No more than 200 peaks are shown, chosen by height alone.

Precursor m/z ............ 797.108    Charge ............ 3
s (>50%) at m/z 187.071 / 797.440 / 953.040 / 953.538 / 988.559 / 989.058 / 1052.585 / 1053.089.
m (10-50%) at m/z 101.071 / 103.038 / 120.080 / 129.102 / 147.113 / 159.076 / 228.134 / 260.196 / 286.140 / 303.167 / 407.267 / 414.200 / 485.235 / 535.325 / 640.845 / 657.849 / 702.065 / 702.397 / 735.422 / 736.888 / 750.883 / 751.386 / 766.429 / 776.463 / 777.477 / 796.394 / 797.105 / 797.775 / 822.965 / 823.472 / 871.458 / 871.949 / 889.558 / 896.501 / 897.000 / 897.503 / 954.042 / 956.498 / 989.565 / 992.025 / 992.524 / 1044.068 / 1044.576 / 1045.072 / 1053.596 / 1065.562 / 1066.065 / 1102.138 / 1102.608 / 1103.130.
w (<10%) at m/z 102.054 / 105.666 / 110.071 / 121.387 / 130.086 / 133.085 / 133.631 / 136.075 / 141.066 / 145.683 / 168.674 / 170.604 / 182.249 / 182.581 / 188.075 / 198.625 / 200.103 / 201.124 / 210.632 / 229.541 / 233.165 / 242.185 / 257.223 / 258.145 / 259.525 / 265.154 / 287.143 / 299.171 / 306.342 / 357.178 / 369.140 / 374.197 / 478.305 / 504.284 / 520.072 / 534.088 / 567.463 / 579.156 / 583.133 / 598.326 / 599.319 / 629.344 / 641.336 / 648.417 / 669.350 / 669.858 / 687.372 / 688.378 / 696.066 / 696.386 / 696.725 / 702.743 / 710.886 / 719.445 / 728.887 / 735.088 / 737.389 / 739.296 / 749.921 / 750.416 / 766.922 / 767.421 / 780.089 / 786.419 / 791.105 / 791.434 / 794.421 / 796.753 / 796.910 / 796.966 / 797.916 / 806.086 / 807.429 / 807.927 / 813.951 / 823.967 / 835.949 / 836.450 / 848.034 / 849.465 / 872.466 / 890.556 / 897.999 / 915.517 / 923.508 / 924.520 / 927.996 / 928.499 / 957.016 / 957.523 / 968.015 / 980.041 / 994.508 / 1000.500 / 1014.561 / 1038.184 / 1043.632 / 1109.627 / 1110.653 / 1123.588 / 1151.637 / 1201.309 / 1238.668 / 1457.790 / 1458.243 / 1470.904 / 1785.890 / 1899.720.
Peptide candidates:
1) GEVQALFLRHEGYLGAIGAFLK	almost certain, 99%
Modified residues: none
Elemental formula: C112H173N29O29
Calculated mass: 2388.2954 Da
Protein: 4'-phosphopantetheine phosphatase (PANK4, Q9NVE7)
Residues: 346-367
Observed mass: 2388.302 Da
Order not shown by the fragments: G1-E2
Ions assigned: 101.07 = imm(Q), 102.05 = imm(E), 110.07 = imm(H), 120.08 = imm(F), 129.10 = y1-H2O, 130.09 = y1-NH3, 136.08 = imm(Y), 147.11 = y1, 159.08 = a2, 187.07 = b2, 188.08 = b2+i, 200.10 = internal QA, 228.13 = internal VQ, 242.19 = y2-H2O, 258.15 = a3, 260.20 = y2, 286.14 = b3, 287.14 = b3+i, 299.17 = internal VQA, 357.18 = internal EVQ, 407.27 = y3, 414.20 = b4, 478.31 = y4, 485.24 = b5, 535.33 = y5, 598.33 = b6, 640.85 = b11^2, 648.42 = y6, 669.35 = b12^2, 702.07 = y19^3, 702.40 = y19^3+i, 719.45 = y7, 735.09 = y20^3, 735.42 = y20^3+i, 750.88 = b13^2, 751.39 = b13^2+i, 766.43 = y14^2, 776.46 = y8, 791.11 = prec-H2O^3, 791.43 = prec-H2O^3+i, 797.11 = prec^3, 797.44 = prec^3+i, 797.78 = prec^3+2i, 807.43 = b14^2, 807.93 = b14^2+i, 813.95 = y15-H2O^2, 822.97 = y15^2, 823.47 = y15^2+i, 823.97 = y15^2+2i, 835.95 = b15^2, 836.45 = b15^2+i, 871.46 = b16^2, 889.56 = y9, 890.56 = y9+i, 896.50 = y16^2, 897.00 = y16^2+i, 897.50 = y16^2+2i, 898.00 = y16^2+3i, 928.00 = b17^2, 928.50 = b17^2+i, 953.04 = y17^2, 953.54 = y17^2+i, 954.04 = y17^2+2i, 956.50 = b18^2, 980.04 = y18-NH3^2, 988.56 = y18^2, 989.06 = y18^2+i, 989.57 = y18^2+2i, 992.03 = b19^2, 992.52 = b19^2+i, 1014.56 = b9, 1044.07 = y19-NH3^2, 1044.58 = y19-NH3^2+i, 1045.07 = y19-NH3^2+2i, 1052.59 = y19^2, 1053.09 = y19^2+i, 1053.60 = y19^2+2i, 1065.56 = b20^2, 1066.07 = b20^2+i, 1102.14 = y20^2, 1109.63 = y11, 1151.64 = b10, 1238.67 = y12

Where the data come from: The sample comes from Homo sapiens. The digest was prepared with trypsin. Peptides were fragmented with HCD.